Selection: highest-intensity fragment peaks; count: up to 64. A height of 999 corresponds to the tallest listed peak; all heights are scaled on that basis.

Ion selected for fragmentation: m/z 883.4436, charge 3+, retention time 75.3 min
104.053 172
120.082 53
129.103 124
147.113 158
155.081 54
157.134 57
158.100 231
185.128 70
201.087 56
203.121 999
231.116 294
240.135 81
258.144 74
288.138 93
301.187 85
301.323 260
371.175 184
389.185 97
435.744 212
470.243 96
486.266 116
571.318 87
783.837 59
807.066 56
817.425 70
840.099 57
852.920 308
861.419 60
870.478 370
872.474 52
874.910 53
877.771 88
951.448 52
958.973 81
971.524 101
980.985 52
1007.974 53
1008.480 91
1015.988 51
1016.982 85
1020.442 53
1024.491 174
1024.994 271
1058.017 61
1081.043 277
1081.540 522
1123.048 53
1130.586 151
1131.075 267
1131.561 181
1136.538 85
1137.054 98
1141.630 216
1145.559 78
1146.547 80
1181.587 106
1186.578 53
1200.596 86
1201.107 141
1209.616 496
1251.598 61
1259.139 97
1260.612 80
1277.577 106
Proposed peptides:
1. MVGTVIMMRMNQDGLTPQQRVDK	0.99
Modified residues: none
Precursor error: +0.9 ppm
Share of listed intensity explained: 65%
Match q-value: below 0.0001
From protein: Hippocalcin-like protein 4 (Hpcal4, Q8BGZ1)
Protein positions: 131-153
Precursor neutral mass: 2647.309 Da
Order not shown by the fragments: M8-D13, G14-L15, P17-D22
Fragment annotation: imm(M) (104.05), y1-H2O (129.10), y1 (147.11), a2 (203.12), b2 (231.12), internal VGT-H2O (240.14), internal VGT (258.14), b3 (288.14), b4-H2O (371.18), b4 (389.19), y7++ (435.74), b5-H2O (470.24), y8++ (486.27), y10++ (571.32), y7 (870.48), prec-NH3+++ (877.77), y16++ (958.97), y8 (971.52), y17-NH3++ (1015.99), y17++ (1024.49), y17++ isotope (1024.99), y18++ (1081.04), y18++ isotope (1081.54), y19++ (1130.59), y10 (1141.63), y21-H2O++ (1200.60), y21-NH3++ (1201.11), y21++ (1209.62), b22++ (1251.60), y22++ (1259.14)

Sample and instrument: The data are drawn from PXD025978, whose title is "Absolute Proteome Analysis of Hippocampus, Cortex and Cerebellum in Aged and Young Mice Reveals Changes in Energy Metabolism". Sample from Mus musculus. Sample details: strain: C57BL/10J; extract: SDS lysate, MED FASP LysC and trypsin digest. Digestion protease: trypsin. Instrument and fragmentation method: Q Exactive HF, HCD.